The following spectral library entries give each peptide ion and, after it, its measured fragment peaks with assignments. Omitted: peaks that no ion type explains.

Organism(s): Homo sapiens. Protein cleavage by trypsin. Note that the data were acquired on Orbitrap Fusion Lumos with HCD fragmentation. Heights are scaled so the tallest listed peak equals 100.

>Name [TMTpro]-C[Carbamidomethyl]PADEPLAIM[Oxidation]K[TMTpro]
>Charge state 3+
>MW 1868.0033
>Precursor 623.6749
  Ion m/z    Height       Ion
  267.682         8 y2-CH4SO++
  282.181        11 internal-PLA
  284.123         8 internal-PAD
  299.681         8      y2++
  305.214         8 whole tag
  413.166         7 internal-PADE
  451.320        36        y1
  465.245        45        b1
  496.809         6      y6++
  534.357        33  y2-CH4SO
  598.355        30        y2
  633.334        19        b3
  647.440        16  y3-CH4SO
  711.438        17        y3
  718.478        15  y4-CH4SO
  748.361        37        b4
  782.475        10        y4
  849.409         6        a5
  877.404       100        b5
 1087.538         6        b7
 1158.577         7        b8
P(correct): 99%

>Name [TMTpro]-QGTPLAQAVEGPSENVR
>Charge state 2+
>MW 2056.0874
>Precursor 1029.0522
  Ion m/z    Height       Ion
  175.119        24        y1
  305.214        15 whole tag
  388.230        26        y3
  405.277        20        a1
  433.273        73        b1
  481.278         7 internal-PLAQA
  490.295        33        b2
  563.348        29        a3
  573.333        10    b3-H2O
  591.342       100        b3
  701.357        10        y6
  741.352        17    y7-NH3
  758.378        92        y7
  773.486         9        a5
  801.479        23        b5
  872.515        21        b6
  887.421        25        y8
  986.488        12        y9
 1000.574        13        b7
 1001.578        14   b7 iso1
 1020.546        54   p-NH3++
 1057.529        21       y10
 1071.613        17        b8
 1170.680         9        b9
 1185.584        14       y11
 1186.587        19  y11 iso1
 1256.622        26       y12
 1257.626        37  y12 iso1
 1299.722        21       b10
 1300.725        24  b10 iso1
 1466.760        42       y14
 1624.826        15       y16
P(correct): 99%

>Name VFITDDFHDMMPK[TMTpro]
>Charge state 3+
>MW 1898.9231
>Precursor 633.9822
  Ion m/z    Height       Ion
  110.071        11 H immonium
  120.081        80 F immonium
  215.139         3 internal-IT
  219.149        73        a2
  247.144        17        b2
  253.093         9 internal-HD
  274.690         9      y2++
  285.134         4 internal-FH
  305.214         4 whole tag
  332.108         6 internal-TDD
  384.133         4 internal-HDM
  400.161         8 internal-DFH
  451.320        33        y1
  515.188         3 internal-DDFH
  531.201         2 internal-FHDM
  531.773         7      y6++
  548.373       100        y2
  679.413        15        y3
  770.858         5     y10++
  771.359         9 y10++ iso1
  810.453        11        y4
  827.399         3     y11++
  925.480        16        y5
 1062.538         5        y6
 1090.482         2        b9
P(correct): 99%

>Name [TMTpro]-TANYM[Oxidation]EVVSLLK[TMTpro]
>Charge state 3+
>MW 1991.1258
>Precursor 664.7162
  Ion m/z    Height       Ion
  136.076        37 Y immonium
  173.128         5 internal-SL-CO
  183.113         8 internal-SL-H2O
  201.123         5 internal-SL
  249.090         3 internal-M[Oxidation]E-CO
  259.075         9 internal-M[Oxidation]E-H2O
  277.085        29 internal-M[Oxidation]E
  305.214         8 whole tag
  311.106         4 internal-YM[Oxidation]
  376.153         4 internal-M[Oxidation]EV
  406.262         7        b1
  440.148        10 internal-YM[Oxidation]E
  451.320       100        y1
  477.299        10        b2
  564.404        79        y2
  591.342        75        b3
  677.488        17        y3
  726.410        10        a4
  736.395         4    b4-H2O
  754.405        83        b4
  764.520        40        y4
  837.444         5  b5-CH4SO
  863.588        18        y5
  901.440        18        b5
  966.484         9  b6-CH4SO
 1002.487         3        a6
 1030.482        40        b6
 1129.550         6        b7
 1130.553         8   b7 iso1
 1297.640         4    b9-H2O
P(correct): 99%

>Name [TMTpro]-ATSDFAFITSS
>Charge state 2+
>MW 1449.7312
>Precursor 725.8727
  Ion m/z    Height       Ion
  120.081        73 F immonium
  193.082         5        y2
  376.252         8        b1
  449.237        11 internal-FITS
  679.358        69        b4
  798.435         8        a5
  826.426        40        b5
  869.468         7        a6
  897.464       100        b6
 1016.535        11        a7
 1044.532        47        b7
P(correct): 99%